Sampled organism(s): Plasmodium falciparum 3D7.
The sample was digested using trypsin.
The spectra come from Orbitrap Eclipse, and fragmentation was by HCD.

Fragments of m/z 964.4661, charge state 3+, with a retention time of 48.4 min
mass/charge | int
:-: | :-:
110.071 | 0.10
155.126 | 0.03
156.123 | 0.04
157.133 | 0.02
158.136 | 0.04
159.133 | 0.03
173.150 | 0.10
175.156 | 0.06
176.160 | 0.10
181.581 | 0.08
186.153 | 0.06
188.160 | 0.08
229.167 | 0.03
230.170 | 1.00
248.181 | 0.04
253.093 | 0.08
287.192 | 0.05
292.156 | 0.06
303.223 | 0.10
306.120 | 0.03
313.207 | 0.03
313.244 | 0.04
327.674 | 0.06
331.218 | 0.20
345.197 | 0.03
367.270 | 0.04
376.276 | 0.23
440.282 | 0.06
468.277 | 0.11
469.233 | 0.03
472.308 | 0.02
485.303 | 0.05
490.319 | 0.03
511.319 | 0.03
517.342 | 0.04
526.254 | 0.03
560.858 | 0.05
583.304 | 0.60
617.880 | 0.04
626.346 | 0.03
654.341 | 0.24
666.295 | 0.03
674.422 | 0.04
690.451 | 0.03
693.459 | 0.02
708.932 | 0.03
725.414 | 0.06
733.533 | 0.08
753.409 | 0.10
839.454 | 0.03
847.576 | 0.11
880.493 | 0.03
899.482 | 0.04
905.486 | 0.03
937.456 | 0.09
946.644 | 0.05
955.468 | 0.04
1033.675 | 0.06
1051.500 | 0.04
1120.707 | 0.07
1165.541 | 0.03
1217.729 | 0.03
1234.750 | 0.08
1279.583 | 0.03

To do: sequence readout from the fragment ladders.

Precursor m/z = 964.4661, charge = 3+, neutral mass = 2890.376 Da.

y series read C-terminus first; origin at water plus a proton (19.018):
y1 376.276: +357.258 = K(+229.16)
y2 733.533: +357.257 = K(+229.16)
y3 847.576: +114.043 = N
y4 946.644: +99.068 = V
y5 1033.675: +87.031 = S
y6 1120.707: +87.032 = S
y7 1234.750: +114.043 = N
From: last y ion; to: whole peptide (MH+); difference: 1656.63 = an unread stretch

b series, read from the N-terminus, starting from a proton (1.007):
b1 331.218: +330.211 = T with the terminal +229.16
b2 468.277: +137.059 = H
b3 583.304: +115.027 = D
b4 654.341: +71.037 = A
b5 753.409: +99.068 = V

b 753.409 plus y 1234.750 differs from the neutral mass plus two protons by 904.23 = an unread stretch

Together the steps give (+229.16)-THDAV[904.23]NSSVNK(+229.16)K(+229.16), with each open stretch written as its mass.

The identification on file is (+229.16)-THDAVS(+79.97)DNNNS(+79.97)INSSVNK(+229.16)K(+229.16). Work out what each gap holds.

S(+79.97)DNNNS(+79.97)I accounts for the 904.23 gap (calc. 904.237).
Its calculated mass is 2890.383 Da, and the precursor gives 2890.376.

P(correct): 0.99
Fragment assignments: cleaved tag = 230.170; b3 = 583.304; b4 = 654.341; y1 = 376.276; b1 = 331.218; y3 = 847.576; b2 = 468.277; immonium H = 110.071; b5 = 753.409; a1 = 303.223; b7-H3PO4 = 937.456; internal HD = 253.093; y7 = 1234.750; y2 = 733.533; y6 = 1120.707; b3^2 = 292.156; a2 = 440.282; a5 = 725.414; y5 = 1033.675; b4^2 = 327.674; y6^2 = 560.858; y4 = 946.644; y7^2 = 617.880; y2^2 = 367.270; y8^2 = 674.422; y5^2 = 517.342; b8-H3PO4 = 1051.500; b8-H3PO4^2 = 526.254; b7-H3PO4^2 = 469.233; a4 = 626.346; b9-H3PO4 = 1165.541; y9-H3PO4^2 = 708.932; y7-NH3 = 1217.729; b10-H3PO4 = 1279.583; internal NK(+229.16) = 472.308